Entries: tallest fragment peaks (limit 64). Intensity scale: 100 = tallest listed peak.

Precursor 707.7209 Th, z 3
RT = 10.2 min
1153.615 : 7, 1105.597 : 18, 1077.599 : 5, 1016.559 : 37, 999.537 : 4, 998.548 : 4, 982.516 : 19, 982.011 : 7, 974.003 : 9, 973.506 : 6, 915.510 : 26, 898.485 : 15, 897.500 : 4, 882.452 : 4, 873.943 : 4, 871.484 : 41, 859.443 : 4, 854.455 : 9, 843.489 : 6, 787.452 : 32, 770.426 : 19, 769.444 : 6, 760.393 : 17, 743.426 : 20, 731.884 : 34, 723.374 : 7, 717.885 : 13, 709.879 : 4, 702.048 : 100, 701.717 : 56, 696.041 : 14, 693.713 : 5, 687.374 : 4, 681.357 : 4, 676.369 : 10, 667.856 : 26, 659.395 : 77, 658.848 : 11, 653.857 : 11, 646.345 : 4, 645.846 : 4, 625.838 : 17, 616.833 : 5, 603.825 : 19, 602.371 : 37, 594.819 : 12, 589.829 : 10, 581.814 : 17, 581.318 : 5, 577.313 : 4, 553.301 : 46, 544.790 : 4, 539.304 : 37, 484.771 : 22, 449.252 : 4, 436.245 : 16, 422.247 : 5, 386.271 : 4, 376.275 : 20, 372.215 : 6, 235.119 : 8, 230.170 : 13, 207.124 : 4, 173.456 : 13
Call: [TMT6plex]-REVEQPHTQQGPEK[TMT6plex] 99%
PTMs: a TMT 6/10/11-plex tag on the N-terminus and a TMT 6/10/11-plex tag on K14
Chemical formula: C85[13C]8H151N25[15N]2O29
Calculated mass: 2120.1380 Da
Error: +1.3 ppm
Explained intensity: 80%
Bond coverage: 10 of 13
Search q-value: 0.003
Stretches of unproven order: E2-E4, P12-E13
Interpreted peaks: 376.275 [y1+]; 602.371 [y3+]; 659.395 [y4+]; 787.452 [y5+]; 915.510 [y6+]; 1016.559 [y7+]; 1153.615 [y8+]; 577.313 [y8++]; 625.838 [y9++]; 386.271 [b1+]; 743.426 [b4+]; 372.215 [b4++]; 871.484 [b5+]; 436.245 [b5++]; 484.771 [b6++]; 1105.597 [b7+]; 553.301 [b7++]; 603.825 [b8++]; 667.856 [b9++]; 731.884 [b10++]; 760.393 [b11++]; 769.444 [y5-H2O+]; 770.426 [y5-NH3+]; 897.500 [y6-H2O+]; 898.485 [y6-NH3+]; 449.252 [y6-H2O++]; 998.548 [y7-H2O+]; 999.537 [y7-NH3+]; 616.833 [y9-H2O++]; 681.357 [y10-NH3++]; 859.443 [y13-H2O++]; 854.455 [b5-NH3+]; 544.790 [b7-NH3++]; 594.819 [b8-H2O++]; 658.848 [b9-H2O++]; 723.374 [b10-NH3++]; 843.489 [a5+]; 1077.599 [a7+]; 701.717 [p-H2O+++]; 702.048 [p-NH3+++]; 207.124 [internal PH-CO]; 235.119 [internal PH]; 230.170 [whole tag]

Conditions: The sample originates from Homo sapiens. Sample conditions: material: sperm from semen; clinical group: normal. Digested with trypsin. Tandem mass spectra were obtained on Orbitrap Fusion by means of HCD fragmentation.